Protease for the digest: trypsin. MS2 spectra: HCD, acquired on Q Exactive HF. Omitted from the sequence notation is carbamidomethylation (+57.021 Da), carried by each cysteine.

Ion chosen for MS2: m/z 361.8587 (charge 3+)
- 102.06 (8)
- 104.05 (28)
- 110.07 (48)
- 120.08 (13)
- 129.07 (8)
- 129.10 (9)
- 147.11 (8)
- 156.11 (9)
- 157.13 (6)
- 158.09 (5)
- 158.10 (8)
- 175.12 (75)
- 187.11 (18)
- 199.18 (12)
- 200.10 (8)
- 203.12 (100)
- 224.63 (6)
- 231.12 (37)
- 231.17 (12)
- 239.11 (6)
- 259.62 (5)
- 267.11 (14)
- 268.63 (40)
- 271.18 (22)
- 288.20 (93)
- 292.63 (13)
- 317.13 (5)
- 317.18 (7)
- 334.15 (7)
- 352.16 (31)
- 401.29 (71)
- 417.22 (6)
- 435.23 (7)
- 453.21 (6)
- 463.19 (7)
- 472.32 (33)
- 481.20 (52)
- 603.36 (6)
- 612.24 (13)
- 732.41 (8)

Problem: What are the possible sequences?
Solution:
  DVHEMALIR (prob. 99%)

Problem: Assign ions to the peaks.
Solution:
m/z 175.12: y1
m/z 288.20: y2
m/z 401.29: y3
m/z 472.32: y4
m/z 603.36: y5
m/z 732.41: y6
m/z 435.23: y7++
m/z 352.16: b3
m/z 481.20: b4
m/z 612.24: b5
m/z 158.09: y1-NH3
m/z 271.18: y2-NH3
m/z 334.15: b3-H2O
m/z 463.19: b4-H2O
m/z 187.11: a2
m/z 453.21: a4
m/z 239.11: internal HE-CO
m/z 267.11: internal HE
m/z 102.06: imm. E
m/z 104.05: imm. M
m/z 110.07: imm. H

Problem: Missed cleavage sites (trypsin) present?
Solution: No, none.